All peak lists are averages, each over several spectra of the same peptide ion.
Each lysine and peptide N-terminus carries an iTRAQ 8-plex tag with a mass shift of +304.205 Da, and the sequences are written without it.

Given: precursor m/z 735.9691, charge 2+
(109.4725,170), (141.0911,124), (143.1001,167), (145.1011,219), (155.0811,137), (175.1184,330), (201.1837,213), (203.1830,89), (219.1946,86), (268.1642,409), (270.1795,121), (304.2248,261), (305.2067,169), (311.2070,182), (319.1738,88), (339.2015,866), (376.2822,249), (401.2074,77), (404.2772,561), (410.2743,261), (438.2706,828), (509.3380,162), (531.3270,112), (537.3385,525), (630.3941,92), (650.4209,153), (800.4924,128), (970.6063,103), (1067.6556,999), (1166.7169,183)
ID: VPGLAVVIVGSR
P(correct): 0.99
Elemental formula: C60[13C]7H119N18[15N]O17
Calculated mass: 1469.9237 Da
Protein match: Bifunctional protein FolD 2 (FOLD2, Q9LHH7)
Position in protein: 39-50
Marked peaks:
175.1184: y1
268.1642: int. PGL
270.1795: int. AVV
319.1738: y3
339.2015: int. PGLA
376.2822: a1
401.2074: y4-NH3
404.2772: b1
438.2706: int. PGLAV
531.3270: y5
537.3385: int. PGLAVV
630.3941: y6
800.4924: y8
970.6063: y10
1067.6556: y11

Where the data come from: This one is from Arabidopsis thaliana. The technique used to fragment the peptides was HCD.